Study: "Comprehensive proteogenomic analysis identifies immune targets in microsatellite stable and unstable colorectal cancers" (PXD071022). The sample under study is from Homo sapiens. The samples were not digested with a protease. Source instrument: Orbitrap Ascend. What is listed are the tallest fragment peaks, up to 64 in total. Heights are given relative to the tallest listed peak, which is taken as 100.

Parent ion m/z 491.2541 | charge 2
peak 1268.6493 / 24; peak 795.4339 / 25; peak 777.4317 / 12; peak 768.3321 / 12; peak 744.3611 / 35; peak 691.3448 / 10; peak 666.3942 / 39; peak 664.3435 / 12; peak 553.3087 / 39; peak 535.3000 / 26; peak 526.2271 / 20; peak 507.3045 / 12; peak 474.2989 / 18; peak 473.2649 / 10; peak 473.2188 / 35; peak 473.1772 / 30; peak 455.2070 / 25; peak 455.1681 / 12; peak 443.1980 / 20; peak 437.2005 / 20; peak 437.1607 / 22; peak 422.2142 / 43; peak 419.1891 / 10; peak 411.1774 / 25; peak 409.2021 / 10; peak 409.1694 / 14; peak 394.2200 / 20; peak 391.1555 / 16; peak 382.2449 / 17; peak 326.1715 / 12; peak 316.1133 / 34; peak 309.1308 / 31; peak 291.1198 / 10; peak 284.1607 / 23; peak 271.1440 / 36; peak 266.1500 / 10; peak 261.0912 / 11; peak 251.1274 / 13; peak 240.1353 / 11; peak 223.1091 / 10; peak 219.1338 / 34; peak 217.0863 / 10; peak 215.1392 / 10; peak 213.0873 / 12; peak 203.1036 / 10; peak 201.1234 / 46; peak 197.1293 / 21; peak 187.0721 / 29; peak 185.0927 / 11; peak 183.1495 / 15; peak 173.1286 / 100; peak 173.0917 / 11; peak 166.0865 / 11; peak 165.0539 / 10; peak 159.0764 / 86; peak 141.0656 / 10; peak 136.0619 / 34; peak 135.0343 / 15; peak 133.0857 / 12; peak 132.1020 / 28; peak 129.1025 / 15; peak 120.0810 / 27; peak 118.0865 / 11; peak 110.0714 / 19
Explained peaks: immonium H (110.0714); y1 (132.1020); a2 (159.0764); b2 (187.0721); y4-NH3++ (240.1353); int GNH (309.1308); b3 (316.1133); y3 (382.2449); int LGNH (422.2142); y5 (553.3087); y6 (666.3942); y7-H2O (777.4317); y7 (795.4339)
First choice: DAELGNHIL
Match confidence: 99%
Modified residues: none | Formula: C42H68N12O15 | Explained intensity: 30% | Cleavages seen: 5 of 8 | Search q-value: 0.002 | From protein: Minichromosome maintenance domain-containing protein 2 (MCMDC2, Q4G0Z9) | Position in protein: 55-63 | Organism: Homo sapiens | Observed mass: 980.494 Da | Residues the ladder does not order: D1-A2, G5-N6, H7-I8